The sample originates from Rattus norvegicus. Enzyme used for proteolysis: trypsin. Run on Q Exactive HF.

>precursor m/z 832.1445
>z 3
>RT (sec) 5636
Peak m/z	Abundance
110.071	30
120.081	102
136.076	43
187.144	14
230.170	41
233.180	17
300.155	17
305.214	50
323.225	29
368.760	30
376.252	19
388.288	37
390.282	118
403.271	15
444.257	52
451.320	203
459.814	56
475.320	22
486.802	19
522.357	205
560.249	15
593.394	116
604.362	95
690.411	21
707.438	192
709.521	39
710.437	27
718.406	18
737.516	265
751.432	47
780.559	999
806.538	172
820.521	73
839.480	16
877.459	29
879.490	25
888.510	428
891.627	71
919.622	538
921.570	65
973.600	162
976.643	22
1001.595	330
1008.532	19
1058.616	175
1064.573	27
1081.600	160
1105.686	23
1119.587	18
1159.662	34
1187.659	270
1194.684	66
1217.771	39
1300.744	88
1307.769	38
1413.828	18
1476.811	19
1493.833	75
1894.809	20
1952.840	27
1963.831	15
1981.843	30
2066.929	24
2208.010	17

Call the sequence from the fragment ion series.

Neutral mass 2493.412 Da (precursor m/z 832.1445, 3+).

The y series goes from the C-terminus, and its starting value is water plus a proton (19.018):
y1 451.320: +432.302 = K(+304.21)
y2 522.357: +71.037 = A
y3 593.394: +71.037 = A
y4 707.438: +114.044 = N
y5 820.521: +113.083 = L/I
y6 921.570: +101.049 = T
y7 1081.600: +160.030 = C(+57.02)
y8 1194.684: +113.084 = L/I
y9 1307.769: +113.085 = L/I
y 1493.833: +186.064 = a gap that could be W, or A + D, or E + G
From the last y ion up to MH+: 1000.59 = a stretch that the mass alone does not identify

The b-ion series, read from the N-terminus, with a start of 1.007 (one proton):
b1 737.516: +736.509 = K(+304.21) with the terminal +304.21
b2 888.510: +150.994 = C(+47.98)
b3 1001.595: +113.085 = L/I
b4 1058.616: +57.021 = G
b5 1187.659: +129.043 = E
b6 1300.744: +113.085 = L/I
b7 1413.828: +113.084 = L/I

Result: (tmtpro)-K(tmtpro)C(triox)LGELIC(cam)TLNAAK(tmtpro), 2493.412 Da (calculated). Telling L from I takes more than these masses.

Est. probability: 90%
Matched peaks: 300.155 (int(LGE)); 305.214 (cleaved tag); 451.320 (y1); 522.357 (y2); 593.394 (y3); 690.411 (y4-NH3); 707.438 (y4); 709.521 (a1); 737.516 (b1); 820.521 (y5); 888.510 (b2); 921.570 (y6); 973.600 (a3); 1001.595 (b3); 1058.616 (b4); 1064.573 (y7-NH3); 1081.600 (y7); 1159.662 (a5); 1187.659 (b5); 1194.684 (y8); 1300.744 (b6); 1307.769 (y9); 1413.828 (b7); 1476.811 (y11-NH3); 1493.833 (y11)